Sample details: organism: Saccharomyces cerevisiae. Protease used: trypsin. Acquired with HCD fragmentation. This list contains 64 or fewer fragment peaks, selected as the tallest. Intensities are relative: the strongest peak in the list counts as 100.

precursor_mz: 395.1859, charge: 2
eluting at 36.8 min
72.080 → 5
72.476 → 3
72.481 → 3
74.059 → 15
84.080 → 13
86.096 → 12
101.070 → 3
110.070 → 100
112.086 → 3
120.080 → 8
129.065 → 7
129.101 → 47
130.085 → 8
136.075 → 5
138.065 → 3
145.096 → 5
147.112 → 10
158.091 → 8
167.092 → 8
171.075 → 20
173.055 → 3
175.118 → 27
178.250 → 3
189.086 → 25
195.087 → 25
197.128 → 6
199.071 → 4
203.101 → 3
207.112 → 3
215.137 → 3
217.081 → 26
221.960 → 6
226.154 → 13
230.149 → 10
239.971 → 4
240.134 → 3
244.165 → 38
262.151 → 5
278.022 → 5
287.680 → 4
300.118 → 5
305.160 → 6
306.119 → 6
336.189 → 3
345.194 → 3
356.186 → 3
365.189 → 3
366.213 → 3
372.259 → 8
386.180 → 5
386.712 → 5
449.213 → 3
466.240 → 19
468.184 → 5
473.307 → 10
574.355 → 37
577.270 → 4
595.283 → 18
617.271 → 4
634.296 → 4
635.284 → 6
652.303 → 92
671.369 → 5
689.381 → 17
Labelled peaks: 110.07 = immonium H, 112.09 = immonium R-NH3, 120.08 = immonium F, 158.09 = y1-NH3+, 167.09 = a2+, 175.12 = y1+, 195.09 = b2+, 305.16 = y2-NH3+, 306.12 = b3-H2O+, 386.18 = precursor-H2O++, 449.21 = y4-NH3+, 466.24 = y4+, 468.18 = b5+, 577.27 = y5-H2O+, 595.28 = y5+, 634.30 = y6-H2O+, 635.28 = y6-NH3+, 652.30 = y6+
Match: HGEGSFR - secure
Modifications: none
Formula: C33H48N12O11
Monoisotopic mass: 788.3566 Da
Matched intensity: 45%
Measured neutral mass: 788.357 Da
Stretches of unproven order: G4-S5